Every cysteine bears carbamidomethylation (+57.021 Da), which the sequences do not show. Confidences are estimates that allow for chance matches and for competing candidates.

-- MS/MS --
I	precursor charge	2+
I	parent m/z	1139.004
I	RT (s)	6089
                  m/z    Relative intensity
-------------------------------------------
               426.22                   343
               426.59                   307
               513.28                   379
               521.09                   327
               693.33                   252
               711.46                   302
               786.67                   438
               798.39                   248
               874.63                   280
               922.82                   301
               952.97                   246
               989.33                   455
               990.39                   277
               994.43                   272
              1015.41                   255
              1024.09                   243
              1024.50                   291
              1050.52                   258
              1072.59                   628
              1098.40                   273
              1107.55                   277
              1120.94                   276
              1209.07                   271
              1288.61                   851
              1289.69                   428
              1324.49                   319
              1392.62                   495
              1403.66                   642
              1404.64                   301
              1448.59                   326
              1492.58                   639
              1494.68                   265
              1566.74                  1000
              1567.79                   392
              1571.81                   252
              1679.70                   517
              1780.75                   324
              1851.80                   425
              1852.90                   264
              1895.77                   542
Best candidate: MHIDTLYDCLNDLCSPPGR
Confidence in the match: firm
PTMs: only the fixed ones; Theoretical neutral mass: 2276.0024 Da; Explained intensity: 57%; Protein match: Tr-type G domain-containing protein (AB1Y20_019518, A0AB34JRC3); Location: 237-255; Species: Prymnesium parvum; Order not shown by the fragments: M1-I3, C9-L10, N11-D12, L13-C14, P16-R19
Annotation:
426.22 → y4
513.28 → y5
786.67 → y7
1015.41 → y9
1288.61 → y11
1403.66 → y12
1566.74 → y13
1679.70 → y14
1780.75 → y15
1895.77 → y16
711.46 → b6
874.63 → b7
989.33 → b8
1851.80 → b15
693.33 → b6-18
990.39 → b8 13C
1289.69 → y11 13C
1404.64 → y12 13C
1567.79 → y13 13C
1852.90 → b15 13C

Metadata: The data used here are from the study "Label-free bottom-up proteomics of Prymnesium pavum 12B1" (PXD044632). Taxon: Prymnesium parvum. Sample conditions: strain: 12B1; material: lyophilized cell pellet; extract: tryptic peptides (urea/SDS lysate). The protease used was trypsin. Run on Orbitrap Fusion, fragmented with CID. Fragments were measured at unit resolution, so match them within 0.5 m/z.